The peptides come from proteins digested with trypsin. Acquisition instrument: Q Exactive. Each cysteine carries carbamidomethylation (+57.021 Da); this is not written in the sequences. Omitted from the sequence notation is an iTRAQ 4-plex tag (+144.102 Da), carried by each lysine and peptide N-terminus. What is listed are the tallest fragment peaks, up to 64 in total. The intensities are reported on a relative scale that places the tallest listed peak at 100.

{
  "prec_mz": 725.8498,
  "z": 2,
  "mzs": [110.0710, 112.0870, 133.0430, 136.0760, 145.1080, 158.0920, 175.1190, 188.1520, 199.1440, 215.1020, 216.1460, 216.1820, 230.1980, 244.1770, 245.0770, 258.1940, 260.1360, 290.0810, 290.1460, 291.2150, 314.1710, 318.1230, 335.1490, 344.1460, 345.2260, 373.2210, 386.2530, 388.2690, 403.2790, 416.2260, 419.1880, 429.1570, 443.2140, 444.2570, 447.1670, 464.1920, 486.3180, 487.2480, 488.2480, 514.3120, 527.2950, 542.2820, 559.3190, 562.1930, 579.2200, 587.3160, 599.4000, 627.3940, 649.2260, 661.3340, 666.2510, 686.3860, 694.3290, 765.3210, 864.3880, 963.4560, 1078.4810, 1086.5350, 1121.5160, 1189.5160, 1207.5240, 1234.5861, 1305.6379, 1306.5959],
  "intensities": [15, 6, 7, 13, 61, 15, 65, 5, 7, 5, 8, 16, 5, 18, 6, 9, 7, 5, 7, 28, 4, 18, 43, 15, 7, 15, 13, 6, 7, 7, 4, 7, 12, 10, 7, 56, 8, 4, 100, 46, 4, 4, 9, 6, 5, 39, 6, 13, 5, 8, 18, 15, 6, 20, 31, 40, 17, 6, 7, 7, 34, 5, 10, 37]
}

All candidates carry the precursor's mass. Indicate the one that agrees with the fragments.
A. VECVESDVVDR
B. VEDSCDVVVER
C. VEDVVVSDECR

The peptide is VEDVVVSDECR (C). Number of matched b and y ions: 6 for A, 7 for B and 15 for C.

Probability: 99%
Matched peaks: R-17 immonium = 112.09; C(cam) immonium = 133.04; tag ion = 145.11; y1-17 = 158.09; y1 = 175.12; int VV = 199.14; int DV = 215.10; a1 = 216.18; b1 = 244.18; int ED = 245.08; int EC = 290.08; int DVV = 314.17; y2-17 = 318.12; y2 = 335.15; int EDV = 344.15; a2 = 345.23; b2 = 373.22; int EDVV = 443.21; y3-17 = 447.17; y3 = 464.19; b3 = 488.25; a4 = 559.32; y4-17 = 562.19; y4 = 579.22; b4 = 587.32; y5-17 = 649.23; y5 = 666.25; b5 = 686.39; y6 = 765.32; y7 = 864.39; y8 = 963.46; y9 = 1078.48; y10-18 = 1189.52; y10 = 1207.52